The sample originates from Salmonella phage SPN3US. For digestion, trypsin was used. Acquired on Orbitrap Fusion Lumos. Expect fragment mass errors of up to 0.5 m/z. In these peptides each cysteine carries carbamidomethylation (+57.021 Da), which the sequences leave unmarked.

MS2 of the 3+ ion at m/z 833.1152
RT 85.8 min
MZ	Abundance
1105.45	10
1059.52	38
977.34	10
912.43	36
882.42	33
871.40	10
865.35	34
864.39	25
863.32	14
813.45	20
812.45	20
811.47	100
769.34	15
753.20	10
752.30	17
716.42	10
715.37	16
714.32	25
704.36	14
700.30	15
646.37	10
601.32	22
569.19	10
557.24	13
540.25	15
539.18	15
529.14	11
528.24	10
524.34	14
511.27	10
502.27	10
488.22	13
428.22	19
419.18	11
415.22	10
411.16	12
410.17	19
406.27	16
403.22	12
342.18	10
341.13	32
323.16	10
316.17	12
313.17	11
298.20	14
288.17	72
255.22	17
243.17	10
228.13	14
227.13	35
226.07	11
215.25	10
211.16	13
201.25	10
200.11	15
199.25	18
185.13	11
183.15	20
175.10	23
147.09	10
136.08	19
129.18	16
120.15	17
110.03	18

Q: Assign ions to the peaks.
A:
  120.15 immonium F
  175.10 y1
  288.17 y2
  403.22 y3
  406.27 y7 2+
  410.17 b4-H2O
  428.22 b4
  502.27 y4
  601.32 y5
  646.37 b12-H2O 2+
  714.32 y6
  752.30 b7-NH3
  753.20 b7-NH3 iso1
  769.34 b7
  811.47 y7
  812.45 y7 iso1
  865.35 y15 2+
  882.42 b8
  912.43 y8
  1059.52 y9
  1105.45 b20 2+

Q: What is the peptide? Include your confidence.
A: {"QGNKVELLPENSEFTPIVVDLR": "98%"}

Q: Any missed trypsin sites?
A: 1; cleavage was missed after K4.

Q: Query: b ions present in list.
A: b4, b7, b8 and b20.

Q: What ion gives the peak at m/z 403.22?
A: The peak at m/z 403.22 is y3: the last 3 residues (DLR), charge 1+.